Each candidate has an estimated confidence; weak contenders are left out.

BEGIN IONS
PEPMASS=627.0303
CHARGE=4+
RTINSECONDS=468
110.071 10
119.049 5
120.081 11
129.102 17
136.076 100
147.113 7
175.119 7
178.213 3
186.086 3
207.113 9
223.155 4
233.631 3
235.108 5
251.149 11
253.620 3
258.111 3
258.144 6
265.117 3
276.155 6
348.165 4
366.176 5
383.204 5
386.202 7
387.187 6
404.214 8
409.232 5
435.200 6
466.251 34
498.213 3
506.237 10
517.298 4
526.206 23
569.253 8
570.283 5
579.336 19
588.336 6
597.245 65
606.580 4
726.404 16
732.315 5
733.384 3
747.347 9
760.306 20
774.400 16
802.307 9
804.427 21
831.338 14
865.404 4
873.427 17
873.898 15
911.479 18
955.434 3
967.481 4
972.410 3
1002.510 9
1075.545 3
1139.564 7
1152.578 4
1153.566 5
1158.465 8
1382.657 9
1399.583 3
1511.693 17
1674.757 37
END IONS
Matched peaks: 147.113 -> y1 +K; 276.155 -> y2 +E; 404.214 -> y3 +Q; 517.298 -> y4 +I; 588.336 -> y5 +A; 774.400 -> y7 +GE; 1002.510 -> y9 +EV; 1139.564 -> y10 +H; 570.283 -> y10++; 1382.657 -> y12 +NE; 1511.693 -> y13 +E; 1674.757 -> y14 +Y; 251.149 -> b2 +HL; 366.176 -> b3 +D; 526.206 -> b4 +C[+57.0215]; 597.245 -> b5 +A; 760.306 -> b6 +Y; 831.338 -> b7 +A; 129.102 -> y1-H2O; 258.144 -> y2-H2O; 386.202 -> y3-H2O; 387.187 -> y3-NH3; 747.347 -> y13-H2O++; 348.165 -> b3-H2O; 223.155 -> a2; 498.213 -> a4; 569.253 -> a5; 732.315 -> a6; 207.113 -> int(AY-CO); 235.108 -> int(AY); 110.071 -> immonium H; 136.076 -> immonium Y
First choice: HLDC[+57.0215]AYAYENEHEVGEAIQEK
Confidence: 99%
Modifications: carbamidomethylation on C4 | Chemical formula: C107H157N29O39S | Calculated mass: 2504.0914 Da | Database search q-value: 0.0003 | Observed mass: 2504.092 Da | Order taken from the database: H1-L2, N10-E11, E13-V14, G15-E16

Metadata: Cleaved with trypsin. Acquired on Orbitrap Fusion Lumos.